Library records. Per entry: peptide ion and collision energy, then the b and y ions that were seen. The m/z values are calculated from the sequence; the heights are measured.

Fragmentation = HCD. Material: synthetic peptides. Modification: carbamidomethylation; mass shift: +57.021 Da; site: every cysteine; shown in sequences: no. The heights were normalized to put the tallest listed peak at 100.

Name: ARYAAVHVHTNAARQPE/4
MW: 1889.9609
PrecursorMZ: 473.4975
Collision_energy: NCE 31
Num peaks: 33
148.060 77 y(1)
228.146 5 b(2)
245.113 92 y(2)
267.145 8 b(5)++
335.851 12 b(9)+++
369.533 10 b(10)+++
385.209 52 b(7)++
391.209 10 b(3)
407.548 80 b(11)+++
420.546 18 y(11)+++
431.227 30 b(12)+++
434.743 25 b(8)++
453.569 8 y(12)+++
462.246 50 b(4)
500.927 18 y(14)+++
503.272 52 b(9)++
506.939 52 b(14)+++
512.252 27 y(9)++
529.273 52 y(4)
533.283 100 b(5)
549.626 100 b(15)+++
553.796 18 b(10)++
581.977 25 b(16)+++
600.310 90 y(5)
610.818 27 b(11)++
630.316 38 y(11)++
632.352 60 b(6)
646.336 20 b(12)++
671.347 75 y(6)
769.410 12 b(7)
785.390 27 y(7)
868.479 40 b(8)
1023.497 12 y(9)

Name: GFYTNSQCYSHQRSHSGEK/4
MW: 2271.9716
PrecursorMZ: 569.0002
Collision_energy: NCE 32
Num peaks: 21
147.113 24 y(1)
205.097 25 b(2)
420.209 11 y(4)
464.733 11 y(8)++
469.208 9 b(4)
533.263 16 y(9)++
557.268 10 y(5)
564.250 28 y(14)+++
576.779 31 y(10)++
602.264 26 y(15)+++
635.947 35 y(16)+++
644.300 11 y(6)
658.311 40 y(11)++
690.301 21 y(17)+++
738.326 90 y(12)++
739.324 19 y(18)+++
800.401 8 y(7)
802.355 44 y(13)++
845.871 100 y(14)++
902.893 91 y(15)++
953.416 37 y(16)++

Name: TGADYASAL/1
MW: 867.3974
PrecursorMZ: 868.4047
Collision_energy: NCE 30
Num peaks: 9
132.102 4 y(1)
159.076 27 b(2)
230.114 25 b(3)
290.171 6 y(3)
345.140 100 b(4)
508.204 38 b(5)
579.241 36 b(6)
666.273 16 b(7)
737.310 9 b(8)

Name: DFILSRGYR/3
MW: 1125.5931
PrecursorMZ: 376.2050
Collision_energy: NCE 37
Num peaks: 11
175.119 38 y(1)
263.103 9 b(2)
276.156 5 y(4)++
319.672 27 y(5)++
338.182 4 y(2)
376.214 100 y(6)++
395.204 30 y(3)
432.756 71 y(7)++
506.290 4 y(8)++
638.337 4 y(5)
751.421 2 y(6)

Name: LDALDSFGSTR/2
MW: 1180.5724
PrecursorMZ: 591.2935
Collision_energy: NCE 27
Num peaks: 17
175.119 2 y(1)
229.118 54 b(2)
276.167 2 y(2)
300.155 73 b(3)
363.199 4 y(3)
413.239 7 b(4)
420.220 24 y(4)
441.719 2 y(8)++
477.238 4 y(9)++
528.266 6 b(5)
567.289 19 y(5)
615.298 2 b(6)
654.321 42 y(6)
769.348 100 y(7)
882.432 30 y(8)
953.469 37 y(9)
1068.496 19 y(10)

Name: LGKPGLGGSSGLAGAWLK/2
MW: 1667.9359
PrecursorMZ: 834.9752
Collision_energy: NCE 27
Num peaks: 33
147.113 8 y(1)
260.197 12 y(2)
299.208 19 b(3)
396.261 5 b(4)
446.276 9 y(3)
453.282 3 b(5)
517.313 2 y(4)
566.366 16 b(6)
574.335 6 y(5)
612.341 2 b(15)++
623.388 5 b(7)
645.372 6 y(6)
685.875 100 y(15)++
705.380 9 b(16)++
749.922 28 y(16)++
758.456 2 y(7)
761.922 4 b(17)++
778.433 8 y(17)++
815.477 4 y(8)
854.473 2 b(10)
902.509 3 y(9)
911.495 2 b(11)
989.541 2 y(10)
1024.579 2 b(12)
1046.563 8 y(11)
1095.616 2 b(13)
1103.584 30 y(12)
1216.668 6 y(13)
1223.674 9 b(15)
1273.690 7 y(14)
1370.743 92 y(15)
1409.754 9 b(16)
1522.838 3 b(17)

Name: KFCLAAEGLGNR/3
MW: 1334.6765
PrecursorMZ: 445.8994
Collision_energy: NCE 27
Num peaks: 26
175.119 8 y(1)
230.137 5 y(4)++
258.648 4 y(5)++
275.146 3 b(4)++
276.171 13 b(2)
289.162 18 y(2)
310.665 8 b(5)++
323.169 1 y(6)++
346.183 100 y(3)
358.688 2 y(7)++
410.705 2 b(7)++
436.201 11 b(3)
439.215 2 b(8)++
450.749 5 y(9)++
459.267 20 y(4)
516.289 92 y(5)
530.764 29 y(10)++
549.285 24 b(4)
604.298 1 y(11)++
620.323 37 b(5)
645.331 25 y(6)
691.360 38 b(6)
716.369 14 y(7)
787.406 14 y(8)
820.402 6 b(7)
877.424 22 b(8)

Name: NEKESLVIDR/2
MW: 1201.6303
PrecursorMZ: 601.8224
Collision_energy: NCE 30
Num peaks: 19
175.119 26 y(1)
244.093 18 b(2)
290.146 8 y(2)
372.188 6 b(3)
403.230 17 y(3)
480.280 68 y(8)++
501.230 17 b(4)
502.298 23 y(4)
544.801 14 y(9)++
588.262 4 b(5)
615.382 18 y(5)
701.346 3 b(6)
702.414 77 y(6)
800.415 3 b(7)
831.457 100 y(7)
913.499 1 b(8)
959.552 39 y(8)
1028.526 3 b(9)
1088.595 2 y(9)

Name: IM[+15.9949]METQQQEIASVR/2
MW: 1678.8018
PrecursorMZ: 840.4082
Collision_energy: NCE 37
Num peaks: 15
175.119 59 y(1)
261.127 99 b(2)
274.187 16 y(2)
361.219 38 y(3)
392.167 23 b(3)
432.257 70 y(4)
521.210 10 b(4)
545.341 51 y(5)
674.383 37 y(6)
802.442 58 y(7)
930.500 63 y(8)
1058.559 50 y(9)
1159.607 99 y(10)
1288.649 47 y(11)
1419.690 100 y(12)

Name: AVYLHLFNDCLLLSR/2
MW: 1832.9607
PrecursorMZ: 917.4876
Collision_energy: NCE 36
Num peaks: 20
171.113 20 b(2)
175.119 17 y(1)
262.151 10 y(2)
334.176 54 b(3)
375.235 9 y(3)
447.260 7 b(4)
488.319 8 y(4)
584.319 23 b(5)
601.403 5 y(5)
694.361 17 y(11)++
697.403 11 b(6)
750.903 3 y(12)++
761.434 55 y(6)
844.472 1 b(7)
876.461 15 y(7)
990.504 33 y(8)
1137.572 100 y(9)
1250.656 80 y(10)
1387.715 35 y(11)
1500.799 5 y(12)

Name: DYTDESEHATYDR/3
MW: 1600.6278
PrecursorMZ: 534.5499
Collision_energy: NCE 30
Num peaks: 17
175.119 14 y(1)
279.098 14 b(2)
290.146 2 y(2)
380.145 3 b(3)
381.680 16 y(6)++
446.201 2 y(7)++
453.209 5 y(3)
489.717 15 y(8)++
554.257 35 y(4)
611.752 37 y(10)++
625.294 28 y(5)
662.276 100 y(11)++
762.353 19 y(6)
891.396 7 y(7)
978.428 8 y(8)
1107.470 1 y(9)
1149.433 2 b(10)

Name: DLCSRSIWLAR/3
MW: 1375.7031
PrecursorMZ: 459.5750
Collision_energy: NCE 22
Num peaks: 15
229.118 9 b(2)
246.156 2 y(2)
273.163 4 y(4)++
359.240 8 y(3)
360.161 2 b(6)++
389.149 2 b(3)
416.703 1 b(7)++
494.788 19 y(8)++
509.742 1 b(8)++
545.319 16 y(4)
566.284 2 b(9)++
574.803 100 y(9)++
631.345 1 y(10)++
719.314 4 b(6)
832.398 5 b(7)